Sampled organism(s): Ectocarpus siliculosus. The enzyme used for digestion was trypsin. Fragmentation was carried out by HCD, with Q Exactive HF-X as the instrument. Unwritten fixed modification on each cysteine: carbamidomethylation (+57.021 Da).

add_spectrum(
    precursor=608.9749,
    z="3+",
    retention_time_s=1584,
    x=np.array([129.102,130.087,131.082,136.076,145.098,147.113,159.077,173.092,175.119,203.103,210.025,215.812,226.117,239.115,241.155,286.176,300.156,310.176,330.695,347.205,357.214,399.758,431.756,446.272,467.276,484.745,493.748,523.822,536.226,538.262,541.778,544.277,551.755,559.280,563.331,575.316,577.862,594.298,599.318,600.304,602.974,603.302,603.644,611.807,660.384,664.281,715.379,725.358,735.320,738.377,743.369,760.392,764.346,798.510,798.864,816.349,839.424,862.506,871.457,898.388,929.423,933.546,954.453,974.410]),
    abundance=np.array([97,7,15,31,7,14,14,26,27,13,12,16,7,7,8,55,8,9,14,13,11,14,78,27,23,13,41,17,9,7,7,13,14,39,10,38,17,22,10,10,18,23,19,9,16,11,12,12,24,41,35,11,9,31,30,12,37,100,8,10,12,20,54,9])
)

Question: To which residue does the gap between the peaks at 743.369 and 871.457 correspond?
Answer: Observed difference: 128.088. Matching residue: lysine (K). Residue mass: 128.095.

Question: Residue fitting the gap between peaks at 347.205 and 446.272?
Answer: Peak-to-peak difference 99.067; matches valine (V), residue mass 99.068.

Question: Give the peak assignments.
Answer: y1 +R (175.119), y3 +AT (347.205), y4 +V (446.272), y5 +E (575.316), y6 +Y (738.377), y7 +T (839.424), y8 +D (954.453), y9++ +K (541.778), b5 (559.280), b7 +PS (743.369), b8 +K (871.457), b9++ +D (493.748), b10++ +T (544.277), b7-H2O (725.358), b9-H2O++ (484.745), a7 (715.379), prec-H2O+++ (602.974), prec-NH3+++ (603.302), EVA internal (300.156), Imm-Y (136.076)

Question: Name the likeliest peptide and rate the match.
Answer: IRDSSPSKDTYEVATR
Match probability: 0.99

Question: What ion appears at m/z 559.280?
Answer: m/z 559.280, ion b5, the first 5 residues (IRDSS), charge 1+.

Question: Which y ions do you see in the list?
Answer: y1, y3, y4, y5, y6, y7, y8 and y9.

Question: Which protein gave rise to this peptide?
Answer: Aminopeptidase (Esi_0021_0133, D7FQZ3), residues 1031 to 1046.

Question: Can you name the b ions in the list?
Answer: b5, b7, b8, b9 and b10.